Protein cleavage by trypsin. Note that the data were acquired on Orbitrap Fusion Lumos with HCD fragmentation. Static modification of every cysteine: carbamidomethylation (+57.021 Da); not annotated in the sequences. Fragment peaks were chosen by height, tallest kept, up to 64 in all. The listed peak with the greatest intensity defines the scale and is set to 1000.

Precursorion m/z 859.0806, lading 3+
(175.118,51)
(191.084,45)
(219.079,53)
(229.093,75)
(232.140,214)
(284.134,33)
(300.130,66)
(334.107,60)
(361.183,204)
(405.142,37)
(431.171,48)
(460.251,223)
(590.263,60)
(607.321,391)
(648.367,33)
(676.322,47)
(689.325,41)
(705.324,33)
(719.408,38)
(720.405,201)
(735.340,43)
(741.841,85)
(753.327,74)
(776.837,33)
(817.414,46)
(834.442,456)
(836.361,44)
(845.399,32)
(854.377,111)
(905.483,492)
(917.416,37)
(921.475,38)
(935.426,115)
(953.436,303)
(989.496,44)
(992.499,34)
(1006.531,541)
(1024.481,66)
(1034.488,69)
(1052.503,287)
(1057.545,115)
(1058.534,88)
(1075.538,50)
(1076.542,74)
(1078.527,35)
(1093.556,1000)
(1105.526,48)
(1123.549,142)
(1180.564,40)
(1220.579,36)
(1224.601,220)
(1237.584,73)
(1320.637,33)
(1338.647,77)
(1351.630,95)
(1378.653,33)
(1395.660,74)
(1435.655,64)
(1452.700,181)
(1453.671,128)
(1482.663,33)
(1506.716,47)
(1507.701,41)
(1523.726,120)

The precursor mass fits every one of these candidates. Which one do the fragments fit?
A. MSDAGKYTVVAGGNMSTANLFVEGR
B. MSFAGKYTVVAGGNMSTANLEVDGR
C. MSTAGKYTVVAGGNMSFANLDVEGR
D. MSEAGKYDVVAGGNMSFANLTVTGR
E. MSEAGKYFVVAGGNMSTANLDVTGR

Answer: A

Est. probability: 0.99
Peak identities: y1 175.118 | a2 191.084 | b2 219.079 | int GGN 229.093 | y2 232.140 | int AGGN 300.130 | b3 334.107 | y3 361.183 | b4 405.142 | y4 460.251 | b6 590.263 | y5 607.321 | b14 2+ 676.322 | y13-H2O 2+ 689.325 | y6 720.405 | b15 2+ 741.841 | b7 753.327 | b16-NH3 2+ 776.837 | y7-NH3 817.414 | y7 834.442 | b8-H2O 836.361 | b8 854.377 | y8 905.483 | b9-H2O 935.426 | b9 953.436 | y9-NH3 989.496 | y9 1006.531 | b10-H2O 1034.488 | b10 1052.503 | y20 2+ 1057.545 | y10-H2O 1075.538 | y10-NH3 1076.542 | y10 1093.556 | b11-H2O 1105.526 | b11 1123.549 | b12 1180.564 | b13-NH3 1220.579 | y11 1224.601 | b13 1237.584 | y12-H2O 1320.637 | y12 1338.647 | b14 1351.630 | y13-NH3 1378.653 | y13 1395.660 | y14-NH3 1435.655 | y14 1452.700 | b15 1482.663 | y15-NH3 1506.716 | y15 1523.726